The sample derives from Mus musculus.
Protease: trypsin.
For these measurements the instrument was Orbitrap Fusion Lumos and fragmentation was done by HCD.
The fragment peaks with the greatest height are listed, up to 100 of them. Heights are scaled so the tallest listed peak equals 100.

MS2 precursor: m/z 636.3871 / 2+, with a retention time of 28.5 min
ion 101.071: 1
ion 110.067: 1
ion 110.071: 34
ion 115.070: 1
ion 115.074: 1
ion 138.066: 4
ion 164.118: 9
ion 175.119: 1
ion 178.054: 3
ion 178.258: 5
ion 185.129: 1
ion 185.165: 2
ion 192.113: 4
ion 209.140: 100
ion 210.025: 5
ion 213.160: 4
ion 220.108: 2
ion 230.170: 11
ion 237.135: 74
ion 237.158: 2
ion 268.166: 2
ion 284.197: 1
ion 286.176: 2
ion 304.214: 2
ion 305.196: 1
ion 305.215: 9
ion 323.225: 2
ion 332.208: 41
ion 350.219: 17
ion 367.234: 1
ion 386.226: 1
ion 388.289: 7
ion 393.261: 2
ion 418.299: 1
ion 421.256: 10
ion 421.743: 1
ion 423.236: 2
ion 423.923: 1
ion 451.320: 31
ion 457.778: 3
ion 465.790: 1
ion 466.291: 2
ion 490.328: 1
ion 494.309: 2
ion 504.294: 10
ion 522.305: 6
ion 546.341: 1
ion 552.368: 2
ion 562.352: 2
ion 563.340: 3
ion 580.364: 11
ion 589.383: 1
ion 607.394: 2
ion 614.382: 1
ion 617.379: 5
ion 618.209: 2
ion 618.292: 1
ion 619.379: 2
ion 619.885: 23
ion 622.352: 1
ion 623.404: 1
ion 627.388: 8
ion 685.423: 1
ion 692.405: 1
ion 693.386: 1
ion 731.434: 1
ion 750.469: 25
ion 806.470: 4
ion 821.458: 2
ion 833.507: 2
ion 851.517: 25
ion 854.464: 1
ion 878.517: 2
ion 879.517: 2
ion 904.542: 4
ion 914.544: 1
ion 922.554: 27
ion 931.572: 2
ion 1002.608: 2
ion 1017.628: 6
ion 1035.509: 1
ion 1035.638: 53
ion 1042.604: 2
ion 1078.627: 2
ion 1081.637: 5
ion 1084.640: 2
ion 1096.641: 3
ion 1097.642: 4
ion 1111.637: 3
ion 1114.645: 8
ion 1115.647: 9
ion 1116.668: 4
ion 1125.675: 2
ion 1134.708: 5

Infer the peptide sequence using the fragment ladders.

Precursor m/z = 636.3871, charge = 2+, neutral mass = 1270.760 Da.

Take water plus a proton (19.018) as the start and read the y series from the C-terminus:
y1 451.320: +432.302 = K(+304.21)
y2 580.364: +129.044 = E
y4 750.469: +170.105 = a gap that may be A + V, or G + L/I (this step gives no order)
y5 851.517: +101.048 = T
y6 922.554: +71.037 = A
y7 1035.638: +113.084 = L/I
y8 1134.708: +99.070 = V
What is left from the last y ion to MH+: 137.06 = H

Here is the b series, read from the N-terminus and starting from a proton (1.007):
b2 237.135: +236.128 = a gap that may be H + V (this step gives no order)
b3 350.219: +113.084 = L/I
b4 421.256: +71.037 = A
b5 522.305: +101.049 = T
b7 692.405: +170.100 = a gap that may be A + V, or G + L/I (this step gives no order)
b8 821.458: +129.053 = E
MH+ minus water minus the last b ion: 432.30 = K(+304.21)

So far the sequence reads HVLAT{170.100}EK(tmtpro), with masses in place of the unread parts. Read L as L or I.

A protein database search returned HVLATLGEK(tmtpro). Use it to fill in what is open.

The gap of 170.100 is LG, calculated 170.106.
The whole peptide comes to 1270.757 Da, against 1270.760 measured.

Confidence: 0.99
Identified fragments: 110.071: H immonium, 185.129: internal LA, 185.165: internal VL-CO, 209.140: a2, 213.160: internal VL, 237.135: b2, 268.166: internal LAT-H2O, 284.197: internal VLA, 286.176: internal LAT, 305.215: whole tag, 332.208: b3-H2O, 350.219: b3, 393.261: a4, 421.256: b4, 451.320: y1, 494.309: a5, 504.294: b5-H2O, 522.305: b5, 562.352: y2-H2O, 563.340: y2-NH3, 580.364: y2, 617.379: b6-H2O, 619.379: y3-H2O, 692.405: b7, 750.469: y4, 821.458: b8, 833.507: y5-H2O, 851.517: y5, 904.542: y6-H2O, 922.554: y6, 1017.628: y7-H2O, 1035.638: y7, 1134.708: y8